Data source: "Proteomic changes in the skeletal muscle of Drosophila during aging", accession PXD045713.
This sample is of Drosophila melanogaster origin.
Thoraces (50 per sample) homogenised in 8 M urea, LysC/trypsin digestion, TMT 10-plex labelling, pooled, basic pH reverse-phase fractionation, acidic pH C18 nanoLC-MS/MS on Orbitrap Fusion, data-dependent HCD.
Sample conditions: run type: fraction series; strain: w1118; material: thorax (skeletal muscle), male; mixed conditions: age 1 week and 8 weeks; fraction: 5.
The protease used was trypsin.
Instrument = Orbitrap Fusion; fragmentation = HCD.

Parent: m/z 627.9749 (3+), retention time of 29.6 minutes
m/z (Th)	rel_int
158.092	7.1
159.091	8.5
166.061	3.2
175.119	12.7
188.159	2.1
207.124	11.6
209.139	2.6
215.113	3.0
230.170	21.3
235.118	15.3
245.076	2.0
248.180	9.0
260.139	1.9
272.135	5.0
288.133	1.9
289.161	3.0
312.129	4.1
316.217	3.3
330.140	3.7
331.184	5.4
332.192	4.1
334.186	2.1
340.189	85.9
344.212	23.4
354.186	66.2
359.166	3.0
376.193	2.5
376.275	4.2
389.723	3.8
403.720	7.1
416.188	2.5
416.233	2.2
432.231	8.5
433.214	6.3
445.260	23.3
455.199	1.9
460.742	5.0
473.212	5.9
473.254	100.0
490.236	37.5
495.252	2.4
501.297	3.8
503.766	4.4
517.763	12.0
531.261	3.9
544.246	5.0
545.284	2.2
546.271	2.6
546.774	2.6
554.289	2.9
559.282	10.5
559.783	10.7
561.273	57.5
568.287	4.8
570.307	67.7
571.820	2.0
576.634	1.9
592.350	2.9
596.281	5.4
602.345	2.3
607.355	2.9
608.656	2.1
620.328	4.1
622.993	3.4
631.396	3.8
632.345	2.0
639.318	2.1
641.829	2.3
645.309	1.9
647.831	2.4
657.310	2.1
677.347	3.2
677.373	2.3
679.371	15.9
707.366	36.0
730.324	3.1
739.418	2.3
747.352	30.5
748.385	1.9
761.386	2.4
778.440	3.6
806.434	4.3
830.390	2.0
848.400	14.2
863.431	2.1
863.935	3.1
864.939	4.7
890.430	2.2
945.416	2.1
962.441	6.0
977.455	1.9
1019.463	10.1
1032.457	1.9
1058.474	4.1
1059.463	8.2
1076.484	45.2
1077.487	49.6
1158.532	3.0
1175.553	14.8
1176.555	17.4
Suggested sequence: [+229.1629]-NEPHVGGNTWAGGSGGR
Match probability: 99%
Lower-ranked matches: none
PTMs: a TMT 6/10/11-plex tag on the N-terminus; Formula: C76[13C]4H121N26[15N]O26; Precursor error: -2.8 ppm; Bond coverage: 15 of 16; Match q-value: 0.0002; Protein's organism: Drosophila melanogaster
Peak annotations: y1 175.119, y3 289.161, y4 376.193, y5 433.214, y6 490.236, y7 561.273, y8 747.352, y9 848.400, y10 962.441, y11 1019.463, y12 1076.484, y13 1175.553, b1 344.212, b2 473.254, b3 570.307, b4 707.366, b4 2+ 354.186, b5 806.434, b5 2+ 403.720, b6 2+ 432.231, b7 2+ 460.742, b8 2+ 517.763, b9 2+ 568.287, y1-NH3 158.092, y2-NH3 215.113, y3-NH3 272.135, y4-NH3 359.166, y5-NH3 416.188, y6-NH3 473.212, y7-NH3 544.246, y8-NH3 730.324, y9-H2O 830.390, y10-NH3 945.416, y12-H2O 1058.474, y12-NH3 1059.463, y13-NH3 1158.532, b9-H2O 2+ 559.282, a1 316.217, a2 445.260, a4 679.371, a5 778.440, internal PH-CO 207.124, internal PH 235.118, internal TW-CO 260.139, internal TW 288.133, internal GGNT 330.140, internal PHV 334.186, immonium W 159.091, cleaved tag 230.170, b9-H2O 2+ isotope 559.783, y12 isotope 1077.487, y13 isotope 1176.555